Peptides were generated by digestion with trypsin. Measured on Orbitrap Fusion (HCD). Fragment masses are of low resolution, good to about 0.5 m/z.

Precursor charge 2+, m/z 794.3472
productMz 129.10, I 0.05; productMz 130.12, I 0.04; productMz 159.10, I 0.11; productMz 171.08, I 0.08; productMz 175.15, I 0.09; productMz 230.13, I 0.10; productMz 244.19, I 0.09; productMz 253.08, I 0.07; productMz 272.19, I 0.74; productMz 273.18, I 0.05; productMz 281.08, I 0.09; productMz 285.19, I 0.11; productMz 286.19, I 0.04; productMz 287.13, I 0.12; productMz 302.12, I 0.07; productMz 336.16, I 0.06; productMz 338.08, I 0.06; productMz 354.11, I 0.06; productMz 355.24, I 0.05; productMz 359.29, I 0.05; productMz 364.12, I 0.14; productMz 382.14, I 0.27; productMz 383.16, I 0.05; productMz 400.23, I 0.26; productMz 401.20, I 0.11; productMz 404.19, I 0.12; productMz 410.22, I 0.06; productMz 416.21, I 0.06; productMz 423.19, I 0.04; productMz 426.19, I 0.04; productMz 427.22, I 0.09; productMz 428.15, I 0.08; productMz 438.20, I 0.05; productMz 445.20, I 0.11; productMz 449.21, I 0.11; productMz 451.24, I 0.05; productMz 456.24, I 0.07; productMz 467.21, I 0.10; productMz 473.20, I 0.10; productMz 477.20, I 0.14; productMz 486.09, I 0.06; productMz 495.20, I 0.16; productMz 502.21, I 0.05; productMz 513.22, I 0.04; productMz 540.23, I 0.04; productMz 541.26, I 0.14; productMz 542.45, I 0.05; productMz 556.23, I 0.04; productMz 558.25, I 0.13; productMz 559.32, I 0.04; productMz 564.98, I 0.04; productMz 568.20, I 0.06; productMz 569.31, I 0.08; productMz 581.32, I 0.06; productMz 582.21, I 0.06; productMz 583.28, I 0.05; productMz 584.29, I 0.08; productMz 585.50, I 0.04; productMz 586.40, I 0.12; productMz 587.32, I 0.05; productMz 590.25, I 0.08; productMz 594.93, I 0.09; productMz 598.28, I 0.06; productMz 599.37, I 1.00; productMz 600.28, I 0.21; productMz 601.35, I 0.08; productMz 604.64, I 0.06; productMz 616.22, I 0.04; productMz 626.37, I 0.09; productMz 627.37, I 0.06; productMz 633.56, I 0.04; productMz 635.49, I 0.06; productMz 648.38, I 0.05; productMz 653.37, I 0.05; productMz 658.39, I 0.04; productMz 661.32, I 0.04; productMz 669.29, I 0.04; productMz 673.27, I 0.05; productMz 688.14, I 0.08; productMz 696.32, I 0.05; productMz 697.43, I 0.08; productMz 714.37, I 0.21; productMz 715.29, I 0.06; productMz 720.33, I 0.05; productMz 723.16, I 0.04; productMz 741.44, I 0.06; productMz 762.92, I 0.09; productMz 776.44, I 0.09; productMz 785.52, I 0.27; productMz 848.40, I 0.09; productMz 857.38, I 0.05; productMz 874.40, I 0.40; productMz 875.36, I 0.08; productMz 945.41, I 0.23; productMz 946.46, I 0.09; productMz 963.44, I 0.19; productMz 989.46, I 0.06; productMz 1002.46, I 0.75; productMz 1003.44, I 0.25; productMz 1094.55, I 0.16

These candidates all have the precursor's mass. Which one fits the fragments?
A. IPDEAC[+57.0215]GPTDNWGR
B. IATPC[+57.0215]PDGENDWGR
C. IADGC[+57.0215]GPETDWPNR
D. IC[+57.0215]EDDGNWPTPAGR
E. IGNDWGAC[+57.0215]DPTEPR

Final answer: E, IGNDWGAC[+57.0215]DPTEPR. Matched b and y ion counts: 3 for A, 4 for B, 2 for C, 4 for D and 16 for E.

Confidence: 99%
What each peak is: [(175.15, "y1 +R"), (272.19, "y2 +P"), (401.20, "y3 +E"), (502.21, "y4 +T"), (599.37, "y5 +P"), (874.40, "y7 +C[+57.0215]D"), (945.41, "y8 +A"), (473.20, "y8²⁺"), (1002.46, "y9 +G"), (594.93, "y10²⁺ +W"), (171.08, "b2 +IG"), (285.19, "b3 +N"), (400.23, "b4 +D"), (586.40, "b5 +W"), (989.46, "b9"), (581.32, "y5-H2O"), (382.14, "b4-H2O"), (568.20, "b5-H2O"), (569.31, "b5-NH3"), (626.37, "b6-NH3"), (558.25, "a5"), (697.43, "y6-NH3 or b7-NH3"), (714.37, "y6 or b7"), (785.52, "precursor-H2O²⁺"), (159.10, "immonium W"), (587.32, "b5 isotope"), (600.28, "y5 isotope"), (875.36, "y7 isotope"), (946.46, "y8 isotope"), (1003.44, "y9 isotope")]